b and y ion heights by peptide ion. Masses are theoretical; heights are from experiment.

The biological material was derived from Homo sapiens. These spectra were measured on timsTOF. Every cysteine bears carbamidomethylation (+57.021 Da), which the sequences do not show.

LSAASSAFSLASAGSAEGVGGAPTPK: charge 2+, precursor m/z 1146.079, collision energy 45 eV
442.266  63 = y(4)
513.303  93 = y(5)
570.325  50 = y(6)
588.299  36 = b(7)
627.346  90 = y(7)
726.414  41 = y(8)
783.436  69 = y(9)
822.399  34 = b(9)
912.479  49 = y(10)
935.483  68 = b(10)
983.516  76 = y(11)
1006.520  37 = b(11)
1070.548  33 = y(12)
1127.569  53 = y(13)
1164.589  68 = b(13)
1198.606  59 = y(14)
1221.611  55 = b(14)
1285.638  54 = y(15)
1356.675  100 = y(16)
1469.759  54 = y(17)
1508.723  72 = b(17)
1565.744  90 = b(18)

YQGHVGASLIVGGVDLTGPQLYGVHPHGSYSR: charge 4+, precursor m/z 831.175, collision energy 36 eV
292.129  17 = b(2)
400.688  24 = b(8)^2
425.214  34 = y(3)
457.230  31 = b(9)^2
486.210  31 = b(4)
513.772  52 = b(10)^2
548.768  34 = y(10)^2
563.306  28 = b(11)^2
569.268  23 = y(5)
585.278  27 = b(5)
591.817  39 = b(12)^2
620.328  35 = b(13)^2
630.299  23 = y(11)^2
642.299  24 = b(6)
669.862  33 = b(14)^2
686.841  23 = y(12)^2
713.337  20 = b(7)
727.375  49 = b(15)^2
783.917  33 = b(16)^2
799.397  74 = y(14)^2
800.369  38 = b(8)
803.379  32 = y(7)
827.908  69 = y(15)^2
834.441  50 = b(17)^2
862.952  28 = b(18)^2
878.432  65 = y(16)^2
911.478  20 = b(19)^2
913.453  67 = b(9)
934.974  36 = y(17)^2
940.438  31 = y(8)
992.487  100 = y(18)^2
1026.537  27 = b(10)
1042.021  31 = y(19)^2
1070.532  48 = y(20)^2
1096.528  13 = y(10)
1099.043  31 = y(21)^2
1125.605  18 = b(11)
1148.577  20 = y(22)^2
1182.627  13 = b(12)
1205.119  18 = y(23)^2
1239.648  15 = b(13)
1338.716  18 = b(14)
1453.743  13 = b(15)

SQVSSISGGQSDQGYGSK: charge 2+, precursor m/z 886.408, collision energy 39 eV
291.166  45 = y(3)
315.166  69 = b(3)
402.198  77 = b(4)
454.230  73 = y(4)
489.230  59 = b(5)
511.251  100 = y(5)
602.314  68 = b(6)
639.310  73 = y(6)
689.346  83 = b(7)
754.337  59 = y(7)
841.369  46 = y(8)
969.427  24 = y(9)
1018.480  48 = b(11)
1083.470  30 = y(11)
1170.502  49 = y(12)
1261.566  62 = b(13)
1283.586  57 = y(13)
1370.618  26 = y(14)
1457.650  56 = y(15)
1556.719  41 = y(16)

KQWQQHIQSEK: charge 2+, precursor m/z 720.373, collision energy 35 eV
363.187  91 = y(3)
443.240  75 = b(3)
604.330  91 = y(5)
699.357  100 = b(5)
869.448  48 = y(7)
949.500  29 = b(7)
997.506  70 = y(8)
1077.559  34 = b(8)
1183.585  60 = y(9)
1293.633  78 = b(10)

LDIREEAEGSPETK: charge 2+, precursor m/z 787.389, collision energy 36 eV
248.160  28 = y(2)
474.256  100 = y(4)
498.303  63 = b(4)
618.309  56 = y(6)
756.389  33 = b(6)
818.389  51 = y(8)
956.468  20 = b(8)
1013.490  18 = b(9)
1076.474  46 = y(10)
1100.522  32 = b(10)
1326.617  31 = b(12)

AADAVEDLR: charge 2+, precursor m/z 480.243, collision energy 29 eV
258.108  55 = b(3)
288.203  23 = y(2)
329.146  66 = b(4)
403.230  46 = y(3)
532.273  100 = y(4)
631.341  66 = y(5)
702.378  49 = y(6)
817.405  44 = y(7)
888.442  39 = y(8)